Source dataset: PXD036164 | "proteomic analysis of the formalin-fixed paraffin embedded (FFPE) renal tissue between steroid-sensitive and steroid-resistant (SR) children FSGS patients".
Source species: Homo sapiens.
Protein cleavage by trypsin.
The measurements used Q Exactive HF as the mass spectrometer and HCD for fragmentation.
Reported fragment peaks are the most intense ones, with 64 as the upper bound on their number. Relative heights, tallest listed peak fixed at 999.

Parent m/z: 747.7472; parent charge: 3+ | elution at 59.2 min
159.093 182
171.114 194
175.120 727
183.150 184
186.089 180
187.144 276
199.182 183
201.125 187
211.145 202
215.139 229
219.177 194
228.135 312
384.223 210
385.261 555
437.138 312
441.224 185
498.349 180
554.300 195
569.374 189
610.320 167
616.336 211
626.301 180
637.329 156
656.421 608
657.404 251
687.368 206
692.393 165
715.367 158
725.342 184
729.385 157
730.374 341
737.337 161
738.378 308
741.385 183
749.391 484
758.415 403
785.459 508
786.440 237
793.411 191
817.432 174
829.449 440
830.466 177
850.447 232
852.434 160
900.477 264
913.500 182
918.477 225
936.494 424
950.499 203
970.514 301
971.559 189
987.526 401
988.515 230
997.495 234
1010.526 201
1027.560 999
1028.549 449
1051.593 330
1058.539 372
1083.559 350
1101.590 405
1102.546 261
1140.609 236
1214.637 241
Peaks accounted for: y1+ 175.120, y3+ 385.261, y4+ 498.349, y5+ 569.374, y6+ 656.421, y7+ 785.459, y8+ 913.500, y9+ 970.514, y10+ 1027.560, b3+ 441.224, b4+ 554.300, b9+ 1101.590, b10+ 1214.637, b14++ 793.411, y7-H2O++ 384.223, y10-NH3+ 1010.526, b8-H2O+ 936.494, b9-H2O+ 1083.559, int(IGG) 228.135
Candidate: VFH(+57.02)LPTTTFIGGQESALPLR
Match probability: 55%
Not ruled out: (+57.02)-VFHLPTTTFIGGQESALPLR [15%]
The doubt is over which residue is modified.
Measured neutral mass: 2240.220 Da